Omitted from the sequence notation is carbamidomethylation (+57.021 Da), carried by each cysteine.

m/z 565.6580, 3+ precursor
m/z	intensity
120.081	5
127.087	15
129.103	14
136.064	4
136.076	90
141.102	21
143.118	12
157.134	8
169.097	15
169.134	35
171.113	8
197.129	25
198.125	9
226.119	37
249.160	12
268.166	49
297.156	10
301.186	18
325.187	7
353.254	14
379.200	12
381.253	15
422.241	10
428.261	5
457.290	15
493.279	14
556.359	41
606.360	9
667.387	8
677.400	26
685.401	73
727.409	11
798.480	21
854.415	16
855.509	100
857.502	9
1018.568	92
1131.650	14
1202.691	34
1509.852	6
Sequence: APQPVAIYGLEVRPGK
Probability correct: 99%
Monoisotopic mass: 1693.9515 Da
Precursor error: +0.4 ppm
Share of listed intensity explained: 89%
Measured neutral mass: 1693.952 Da
Peak assignments: 301.186 = y3, 457.290 = y4, 556.359 = y5, 685.401 = y6, 798.480 = y7, 855.509 = y8, 428.261 = y8++, 1018.568 = y9, 1131.650 = y10, 1202.691 = y11, 169.097 = b2, 297.156 = b3, 493.279 = b5, 677.400 = b7, 129.103 = y1-H2O, 667.387 = y6-H2O, 1509.852 = y14-NH3, 141.102 = a2, 143.118 = internal VA-CO, 169.134 = internal PV-CO, 171.113 = internal VA, 197.129 = internal PV, 198.125 = internal PQ-CO, 226.119 = internal PQ, 268.166 = internal PVA, 325.187 = internal QPV, 381.253 = internal PVAI, 422.241 = internal PQPV, 606.360 = internal PQPVAI, 136.076 = immonium Y

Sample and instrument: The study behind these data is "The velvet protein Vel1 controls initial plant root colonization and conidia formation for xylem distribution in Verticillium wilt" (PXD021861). The sample is from Verticillium dahliae JR2. Sample conditions: strain: JR2; material: mycelium; medium: potato dextrose medium; time: 72 h growth; extract: GFP-Trap affinity pull-down. Digest: trypsin. Instrument used: Q Exactive HF. These are deconvoluted peaks, so an ion of higher charge, the precursor included, can appear at its 1+ m/z.